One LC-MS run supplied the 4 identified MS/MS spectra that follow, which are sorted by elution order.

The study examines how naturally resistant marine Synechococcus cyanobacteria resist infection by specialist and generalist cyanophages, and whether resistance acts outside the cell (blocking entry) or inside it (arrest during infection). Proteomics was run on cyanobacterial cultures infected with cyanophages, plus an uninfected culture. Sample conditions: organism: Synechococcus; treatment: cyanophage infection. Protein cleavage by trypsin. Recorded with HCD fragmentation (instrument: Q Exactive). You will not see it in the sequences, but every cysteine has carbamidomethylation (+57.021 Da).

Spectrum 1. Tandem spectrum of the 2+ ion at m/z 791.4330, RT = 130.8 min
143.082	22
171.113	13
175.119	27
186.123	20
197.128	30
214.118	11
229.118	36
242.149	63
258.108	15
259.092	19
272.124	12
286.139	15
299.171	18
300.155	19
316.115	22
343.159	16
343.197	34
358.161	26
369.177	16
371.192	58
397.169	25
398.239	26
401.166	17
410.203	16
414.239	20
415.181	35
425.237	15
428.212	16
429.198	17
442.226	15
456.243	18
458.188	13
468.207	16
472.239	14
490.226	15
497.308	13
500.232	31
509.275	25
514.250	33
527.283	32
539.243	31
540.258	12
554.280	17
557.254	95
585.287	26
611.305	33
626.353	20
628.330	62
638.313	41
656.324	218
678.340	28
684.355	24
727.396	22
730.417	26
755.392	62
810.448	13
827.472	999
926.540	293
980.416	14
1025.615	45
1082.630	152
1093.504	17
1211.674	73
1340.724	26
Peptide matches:
1. AAVEEGVVPGGGTALVR - 99%
Modifications: none
Explained intensity: 82%
Stretches of unproven order: G10-V16
Assigned peaks:
m/z 143.08: b2
m/z 171.11: internal AV
m/z 175.12: y1
m/z 197.13: internal VP
m/z 229.12: internal VE
m/z 242.15: b3
m/z 259.09: internal EE
m/z 286.14: internal EGV
m/z 300.16: internal AVE
m/z 316.12: internal EEG
m/z 343.20: a4
m/z 358.16: internal VEE
m/z 371.19: b4
m/z 414.24: y9++
m/z 415.18: internal VEEG
m/z 429.20: internal AVEE
m/z 472.24: a5
m/z 500.23: b5
m/z 539.24: b6-H2O
m/z 557.25: b6
m/z 628.33: a7
m/z 638.31: b7-H2O
m/z 656.32: b7
m/z 727.40: a8
m/z 730.42: y8
m/z 755.39: b8
m/z 810.45: y9-NH3
m/z 827.47: y9
m/z 926.54: y10
m/z 1025.62: y11
m/z 1082.63: y12
m/z 1211.67: y13
m/z 1340.72: y14

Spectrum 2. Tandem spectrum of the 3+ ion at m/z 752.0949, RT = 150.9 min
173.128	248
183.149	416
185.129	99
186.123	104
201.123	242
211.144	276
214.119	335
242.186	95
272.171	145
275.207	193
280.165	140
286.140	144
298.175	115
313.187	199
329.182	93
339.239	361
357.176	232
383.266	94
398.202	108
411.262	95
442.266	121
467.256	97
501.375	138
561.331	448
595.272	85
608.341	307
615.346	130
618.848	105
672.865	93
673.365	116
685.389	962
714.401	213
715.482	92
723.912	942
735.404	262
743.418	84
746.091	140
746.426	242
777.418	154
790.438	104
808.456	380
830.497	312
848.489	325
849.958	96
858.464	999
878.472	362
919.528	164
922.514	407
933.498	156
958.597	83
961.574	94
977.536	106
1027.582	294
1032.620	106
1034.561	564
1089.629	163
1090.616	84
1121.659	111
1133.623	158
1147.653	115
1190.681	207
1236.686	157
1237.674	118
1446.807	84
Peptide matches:
1. LSPIKPGDPIDYKDVDLLKK - 99%
Modifications: none
Explained intensity: 65%
Stretches of unproven order: P6-D8, P9-I10, V15-D16
Assigned peaks:
m/z 173.13: a2
m/z 183.15: internal PI-CO
m/z 201.12: b2
m/z 211.14: internal PI
m/z 242.19: internal IK
m/z 275.21: y2
m/z 280.17: b3-H2O
m/z 298.18: b3
m/z 339.24: internal PIK
m/z 383.27: a4
m/z 398.20: internal KPGD
m/z 411.26: b4
m/z 501.38: y4
m/z 561.33: y9++
m/z 595.27: internal PGDPID
m/z 608.34: internal PIKPGD
m/z 618.85: y10++
m/z 685.39: y18+++
m/z 714.40: y19+++
m/z 715.48: y6
m/z 723.91: y12++
m/z 746.09: parent-H2O+++
m/z 746.43: parent-NH3+++
m/z 790.44: b8-H2O
m/z 808.46: b8
m/z 830.50: y7
m/z 849.96: y15-NH3++
m/z 858.46: y15++
m/z 922.51: y16++
m/z 958.60: y8
m/z 1027.58: y18++
m/z 1121.66: y9
m/z 1133.62: b11
m/z 1236.69: y10
m/z 1446.81: y12

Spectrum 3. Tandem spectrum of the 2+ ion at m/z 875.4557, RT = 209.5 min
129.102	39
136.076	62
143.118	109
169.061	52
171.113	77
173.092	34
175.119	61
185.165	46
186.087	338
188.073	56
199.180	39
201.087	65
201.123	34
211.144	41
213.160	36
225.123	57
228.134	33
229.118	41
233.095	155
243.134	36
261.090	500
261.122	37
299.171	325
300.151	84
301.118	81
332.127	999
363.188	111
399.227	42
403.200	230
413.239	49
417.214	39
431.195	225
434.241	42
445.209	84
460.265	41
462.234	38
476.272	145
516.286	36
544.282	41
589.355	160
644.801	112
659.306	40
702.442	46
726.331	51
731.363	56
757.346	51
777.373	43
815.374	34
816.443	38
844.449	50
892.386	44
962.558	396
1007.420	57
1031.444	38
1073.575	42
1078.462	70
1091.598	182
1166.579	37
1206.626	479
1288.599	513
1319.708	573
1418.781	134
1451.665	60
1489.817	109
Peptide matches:
1. MEAVLDEPYILLTDK - 99%
Modifications: none
Explained intensity: 66%
Stretches of unproven order: M1-E2, P8-Y9, T13-K15
Assigned peaks:
m/z 129.10: y1-H2O
m/z 136.08: Y immonium
m/z 143.12: internal AV-CO
m/z 171.11: internal AV
m/z 173.09: internal EA-CO
m/z 185.17: internal VL-CO
m/z 201.09: internal EA
m/z 201.12: internal LD-CO
m/z 213.16: internal VL
m/z 229.12: internal LD
m/z 233.10: a2
m/z 261.09: b2
m/z 261.12: internal PY
m/z 332.13: b3
m/z 363.19: y3
m/z 399.23: internal AVLD
m/z 403.20: a4
m/z 413.24: internal EAVL
m/z 431.20: b4
m/z 476.27: y4
m/z 516.29: a5
m/z 544.28: b5
m/z 589.36: y5
m/z 659.31: b6
m/z 702.44: y6
m/z 962.56: y8
m/z 1091.60: y9
m/z 1206.63: y10
m/z 1319.71: y11
m/z 1418.78: y12
m/z 1489.82: y13

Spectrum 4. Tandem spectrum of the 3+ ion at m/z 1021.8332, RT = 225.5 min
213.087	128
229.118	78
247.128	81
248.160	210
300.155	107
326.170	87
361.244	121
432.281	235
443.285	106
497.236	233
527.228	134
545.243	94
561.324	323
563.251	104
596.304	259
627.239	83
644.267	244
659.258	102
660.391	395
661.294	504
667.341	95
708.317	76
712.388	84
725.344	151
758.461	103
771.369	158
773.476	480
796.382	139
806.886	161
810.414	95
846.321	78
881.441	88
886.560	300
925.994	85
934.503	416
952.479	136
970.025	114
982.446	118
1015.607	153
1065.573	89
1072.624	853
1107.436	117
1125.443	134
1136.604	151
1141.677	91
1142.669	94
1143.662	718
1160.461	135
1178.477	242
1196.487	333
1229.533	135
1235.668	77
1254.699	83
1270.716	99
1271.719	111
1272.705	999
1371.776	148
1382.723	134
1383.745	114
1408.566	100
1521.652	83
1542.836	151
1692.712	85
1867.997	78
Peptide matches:
1. GMSTSVGDEGGFAPDLGNVEAGEILVEAITK - 99%
Modifications: none
Explained intensity: 68%
Stretches of unproven order: G1-V6, G7-F12, P14-D15, G17-N18, T30-K31
Assigned peaks:
m/z 213.09: internal PD
m/z 229.12: internal DL
m/z 248.16: y2
m/z 300.16: internal VEA
m/z 326.17: internal PDL
m/z 361.24: y3
m/z 432.28: y4
m/z 497.24: internal PDLGN
m/z 545.24: b6-H2O
m/z 561.32: y5
m/z 563.25: b6
m/z 596.30: internal PDLGNV
m/z 660.39: y6
m/z 773.48: y7
m/z 846.32: b9-H2O
m/z 886.56: y8
m/z 925.99: y18-NH3++
m/z 934.50: y18++
m/z 970.03: y19++
m/z 1015.61: y9
m/z 1072.62: y10
m/z 1107.44: b12-H2O
m/z 1125.44: b12
m/z 1143.66: y11
m/z 1178.48: b13-H2O
m/z 1196.49: b13
m/z 1254.70: y12-H2O
m/z 1272.71: y12
m/z 1371.78: y13
m/z 1408.57: b15
m/z 1521.65: b16
m/z 1542.84: y15
m/z 1692.71: b18
m/z 1868.00: y18